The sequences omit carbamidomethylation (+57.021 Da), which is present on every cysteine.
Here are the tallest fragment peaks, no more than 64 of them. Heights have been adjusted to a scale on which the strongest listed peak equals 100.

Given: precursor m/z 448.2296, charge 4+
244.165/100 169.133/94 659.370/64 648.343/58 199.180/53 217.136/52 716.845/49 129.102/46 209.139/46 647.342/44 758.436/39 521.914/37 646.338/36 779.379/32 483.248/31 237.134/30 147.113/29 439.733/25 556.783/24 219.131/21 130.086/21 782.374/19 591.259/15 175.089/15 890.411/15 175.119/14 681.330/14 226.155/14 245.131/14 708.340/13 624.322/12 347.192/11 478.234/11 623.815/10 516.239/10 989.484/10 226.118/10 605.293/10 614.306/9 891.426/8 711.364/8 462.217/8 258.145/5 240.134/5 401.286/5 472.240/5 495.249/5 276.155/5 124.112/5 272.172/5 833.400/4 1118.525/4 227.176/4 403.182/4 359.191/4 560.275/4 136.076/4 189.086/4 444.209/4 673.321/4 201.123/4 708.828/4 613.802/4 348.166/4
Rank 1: IIMADKEVGNKEDAEK
Est. probability: 99%
Next best: none close
PTMs: none; Molecular formula: C75H128N20O28S; Theoretical neutral mass: 1788.8928 Da; Bonds covered: 13 of 15; Protein match: BRCA1-A complex subunit RAP80 (UIMC1, Q96RL1); Protein's organism: Homo sapiens; Measured neutral mass: 1788.889 Da
What each peak is:
244.165/100 [unassigned] 169.133/94 [unassigned] 659.370/64 [unassigned] 648.343/58 [unassigned] 199.180/53 [a(2)] 217.136/52 [unassigned] 716.845/49 [y(13)²⁺] 129.102/46 [y(1)-H2O] 209.139/46 [unassigned] 647.342/44 [unassigned] 758.436/39 [unassigned] 521.914/37 [y(14)³⁺] 646.338/36 [unassigned] 779.379/32 [unassigned] 483.248/31 [unassigned] 237.134/30 [unassigned] 147.113/29 [y(1)] 439.733/25 [unassigned] 556.783/24 [unassigned] 219.131/21 [unassigned] 130.086/21 [y(1)-NH3] 782.374/19 [y(14)²⁺] 591.259/15 [y(5)] 175.089/15 [unassigned] 890.411/15 [y(8)] 175.119/14 [unassigned] 681.330/14 [y(12)²⁺] 226.155/14 [unassigned] 245.131/14 [unassigned] 708.340/13 [y(13)-NH3²⁺] 624.322/12 [y(11)²⁺ 13C] 347.192/11 [y(3)] 478.234/11 [y(13)³⁺] 623.815/10 [y(11)²⁺] 516.239/10 [unassigned] 989.484/10 [y(9)] 226.118/10 [unassigned] 605.293/10 [unassigned] 614.306/9 [unassigned] 891.426/8 [unassigned] 711.364/8 [unassigned] 462.217/8 [y(4)] 258.145/5 [y(2)-H2O] 240.134/5 [unassigned] 401.286/5 [unassigned] 472.240/5 [int. DKEV] 495.249/5 [y(9)²⁺] 276.155/5 [y(2)] 124.112/5 [unassigned] 272.172/5 [unassigned] 833.400/4 [y(7)] 1118.525/4 [y(10)] 227.176/4 [b(2)] 403.182/4 [unassigned] 359.191/4 [unassigned] 560.275/4 [unassigned] 136.076/4 [unassigned] 189.086/4 [unassigned] 444.209/4 [y(4)-H2O] 673.321/4 [unassigned] 201.123/4 [unassigned] 708.828/4 [unassigned] 613.802/4 [unassigned] 348.166/4 [unassigned]

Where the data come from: The material is from Homo sapiens. Sample details: strain: K562; treatment: none (nuclear proteome); extract: nuclear extract, FASP digest; method: label-free, SAX fractionation; fraction: SAX pH 8. The digesting enzyme was trypsin. Fragmentation technique: HCD.